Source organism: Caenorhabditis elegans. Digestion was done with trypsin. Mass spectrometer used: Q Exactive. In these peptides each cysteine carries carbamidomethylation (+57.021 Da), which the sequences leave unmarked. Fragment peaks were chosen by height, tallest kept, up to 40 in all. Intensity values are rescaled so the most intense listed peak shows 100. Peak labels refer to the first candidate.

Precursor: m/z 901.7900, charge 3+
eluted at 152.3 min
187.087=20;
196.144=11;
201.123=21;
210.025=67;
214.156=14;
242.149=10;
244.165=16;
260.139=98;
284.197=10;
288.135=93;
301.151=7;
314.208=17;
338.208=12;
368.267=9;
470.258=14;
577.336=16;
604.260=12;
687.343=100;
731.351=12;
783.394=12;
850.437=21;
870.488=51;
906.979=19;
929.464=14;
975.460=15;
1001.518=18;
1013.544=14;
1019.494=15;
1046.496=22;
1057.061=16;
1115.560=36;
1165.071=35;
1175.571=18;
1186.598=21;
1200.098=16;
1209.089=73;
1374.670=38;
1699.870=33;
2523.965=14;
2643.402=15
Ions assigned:
260.139 → a2
288.135 → b2
301.151 → int SNV
687.343 → y5
850.437 → y14++
906.979 → y15++
1001.518 → y7
1013.544 → y17++
1057.061 → y18++
1115.560 → y8
1186.598 → y9
1200.098 → y21-NH3++
1699.870 → y14
Best candidate: TWSSESNVLGTEILANWKPQWEK (prob. 90%)
Calculated monoisotopic mass: 2702.3340 Da | Cleavages seen: 9 of 22 | Protein: Protein lilliputian (spat-2, A0A1I6CM95) | Residues: 927-949 | Protein's organism: Caenorhabditis elegans